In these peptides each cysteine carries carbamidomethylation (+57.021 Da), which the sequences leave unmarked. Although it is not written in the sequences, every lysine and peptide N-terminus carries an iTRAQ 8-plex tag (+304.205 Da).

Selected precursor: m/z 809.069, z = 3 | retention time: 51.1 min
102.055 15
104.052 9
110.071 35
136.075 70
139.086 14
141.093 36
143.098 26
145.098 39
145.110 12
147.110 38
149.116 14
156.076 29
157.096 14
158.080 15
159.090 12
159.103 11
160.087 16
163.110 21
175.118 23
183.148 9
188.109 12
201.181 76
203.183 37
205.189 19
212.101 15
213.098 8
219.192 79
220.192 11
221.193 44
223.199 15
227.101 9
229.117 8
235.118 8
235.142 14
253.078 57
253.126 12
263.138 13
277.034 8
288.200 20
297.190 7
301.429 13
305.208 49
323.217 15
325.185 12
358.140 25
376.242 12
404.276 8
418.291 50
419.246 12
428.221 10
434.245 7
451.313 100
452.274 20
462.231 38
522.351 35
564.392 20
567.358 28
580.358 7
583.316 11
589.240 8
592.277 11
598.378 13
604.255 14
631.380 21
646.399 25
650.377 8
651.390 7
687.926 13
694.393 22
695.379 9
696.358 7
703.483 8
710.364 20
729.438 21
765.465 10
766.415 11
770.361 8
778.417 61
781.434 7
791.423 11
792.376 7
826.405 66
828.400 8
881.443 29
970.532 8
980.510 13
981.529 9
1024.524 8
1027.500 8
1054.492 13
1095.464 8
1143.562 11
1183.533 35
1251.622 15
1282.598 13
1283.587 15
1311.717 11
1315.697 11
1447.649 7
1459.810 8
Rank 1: FMQDPMEVYVDDEAK
Estimated probability: 99%
Molecular formula: C93[13C]14H165N23[15N]2O34S2
Intensity explained: 26%
Bonds covered: 12 of 14
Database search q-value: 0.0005
Species: Penaeus vannamei
Precursor neutral mass: 2424.185 Da
Order taken from the database: Q3-D4, P5-M6
Fragment matches:
m/z 451.31: y1
m/z 522.35: y2
m/z 651.39: y3
m/z 766.42: y4
m/z 881.44: y5
m/z 980.51: y6
m/z 1143.56: y7
m/z 452.27: b1
m/z 583.32: b2
m/z 826.41: b4
m/z 1054.49: b6
m/z 1183.53: b7
m/z 1282.60: b8
m/z 358.14: int. PME
m/z 102.06: E immonium
m/z 104.05: M immonium
m/z 136.08: Y immonium
m/z 305.21: tag ion

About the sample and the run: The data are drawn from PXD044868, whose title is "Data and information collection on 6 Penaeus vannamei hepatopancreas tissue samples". In terms of species, the sample is from Penaeus vannamei. Recorded for this sample: material: hepatopancreas; treatment: white spot syndrome virus infection; time: 12 h post infection. Protease: trypsin. Source instrument: Q Exactive HF.